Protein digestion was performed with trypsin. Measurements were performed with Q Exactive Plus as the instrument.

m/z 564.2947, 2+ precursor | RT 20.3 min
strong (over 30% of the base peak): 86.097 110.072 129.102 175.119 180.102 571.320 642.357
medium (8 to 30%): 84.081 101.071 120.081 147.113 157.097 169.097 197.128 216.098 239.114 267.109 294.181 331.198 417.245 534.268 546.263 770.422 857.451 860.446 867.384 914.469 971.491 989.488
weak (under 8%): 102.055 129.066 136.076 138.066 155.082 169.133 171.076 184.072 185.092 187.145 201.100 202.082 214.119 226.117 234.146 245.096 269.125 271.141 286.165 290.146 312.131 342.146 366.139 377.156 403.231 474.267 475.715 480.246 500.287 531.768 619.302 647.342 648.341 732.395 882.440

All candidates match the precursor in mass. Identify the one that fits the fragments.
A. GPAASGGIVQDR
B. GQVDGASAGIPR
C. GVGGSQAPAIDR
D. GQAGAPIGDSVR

C.

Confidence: almost certain
What each peak is: 86.10 is immonium L/I | 101.07 is immonium Q | 129.10 is a_2 | 157.10 is b_2 | 169.10 is AP internal | 175.12 is y_1 | 184.07 is GGS-H2O internal | 202.08 is GGS internal | 214.12 is b_3 | 216.10 is SQ internal | 271.14 is b_4 | 290.15 is y_2 | 403.23 is y_3 | 474.27 is y_4 | 571.32 is y_5 | 642.36 is y_6 | 770.42 is y_7 | 857.45 is y_8 | 914.47 is y_9 | 971.49 is y_10